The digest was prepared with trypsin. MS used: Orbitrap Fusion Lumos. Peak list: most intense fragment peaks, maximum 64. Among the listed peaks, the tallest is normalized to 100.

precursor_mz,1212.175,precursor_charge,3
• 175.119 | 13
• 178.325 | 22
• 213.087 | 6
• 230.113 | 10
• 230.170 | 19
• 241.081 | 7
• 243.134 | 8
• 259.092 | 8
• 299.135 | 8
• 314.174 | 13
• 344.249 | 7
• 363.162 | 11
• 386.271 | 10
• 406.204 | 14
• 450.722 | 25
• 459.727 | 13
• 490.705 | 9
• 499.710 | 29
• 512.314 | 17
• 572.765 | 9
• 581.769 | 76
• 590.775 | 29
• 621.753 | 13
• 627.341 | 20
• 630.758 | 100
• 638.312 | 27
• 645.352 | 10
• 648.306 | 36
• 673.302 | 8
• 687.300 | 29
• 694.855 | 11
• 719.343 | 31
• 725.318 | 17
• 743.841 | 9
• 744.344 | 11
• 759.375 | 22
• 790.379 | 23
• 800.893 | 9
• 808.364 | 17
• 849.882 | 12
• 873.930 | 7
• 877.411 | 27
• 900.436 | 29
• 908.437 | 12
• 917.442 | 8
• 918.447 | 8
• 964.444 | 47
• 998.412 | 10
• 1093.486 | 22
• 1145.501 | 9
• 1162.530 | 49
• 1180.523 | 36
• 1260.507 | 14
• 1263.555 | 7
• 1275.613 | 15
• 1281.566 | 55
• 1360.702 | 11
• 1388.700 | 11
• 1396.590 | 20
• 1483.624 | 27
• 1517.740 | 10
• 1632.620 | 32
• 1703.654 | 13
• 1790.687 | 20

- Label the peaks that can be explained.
  175.119 y(1) +R; 406.204 y(4) +GSS; 648.306 y(7) +GGQ; 719.343 y(8) +A; 790.379 y(9) +A; 877.411 y(10) +S; 964.444 y(11) +S; 1093.486 y(12) +E; 1180.523 y(13) +S; 1281.566 y(14) +T; 1396.590 y(15) +D; 1483.624 y(16) +S; 1632.620 y(17) +C[+45.9877]; 1703.654 y(18) +A; 1790.687 y(19) +S; 386.271 b(1) +[+229.1629]-R; 725.318 b(4) +GS[+79.9663]D; 363.162 b(4)²⁺; 998.412 b(7) +ASD; 499.710 b(7)²⁺; 1260.507 b(9) +FD; 630.758 b(9)²⁺; 687.300 b(10)²⁺ +L; 743.841 b(11)²⁺ +L; 808.364 b(12)²⁺ +E; 1263.555 y(14)-H2O; 512.314 b(3)-H3PO4; 627.341 b(4)-H3PO4; 314.174 b(4)-H3PO4²⁺; 900.436 b(7)-H3PO4; 450.722 b(7)-H3PO4²⁺; 490.705 b(7)-H2O²⁺; 1162.530 b(9)-H3PO4; 581.769 b(9)-H3PO4²⁺; 621.753 b(9)-H2O²⁺; 1275.613 b(10)-H3PO4; 638.312 b(10)-H3PO4²⁺; 1388.700 b(11)-H3PO4; 694.855 b(11)-H3PO4²⁺; 1517.740 b(12)-H3PO4; 759.375 b(12)-H3PO4²⁺; 849.882 b(13)-H2O²⁺; 873.930 b(14)-H3PO4²⁺; 917.442 b(15)-H3PO4²⁺; 230.113 TQ internal; 243.134 LE internal; 230.170 cleaved tag; 744.344 b(11)²⁺ isotope

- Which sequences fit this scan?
  1. [+229.1629]-RGS[+79.9663]DASDFDLLETQSAC[+45.9877]SDTSESSAAGGQGSSR (prob. 0.99)

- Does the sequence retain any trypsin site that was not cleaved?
  Yes, 1: after R1.

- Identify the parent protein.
  Microtubule-actin cross-linking factor 1, isoforms 6/7 (Macf1, Q69ZZ9), residues 3245 to 3277.

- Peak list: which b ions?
  b1, b4, b7, b9, b10, b11 and b12.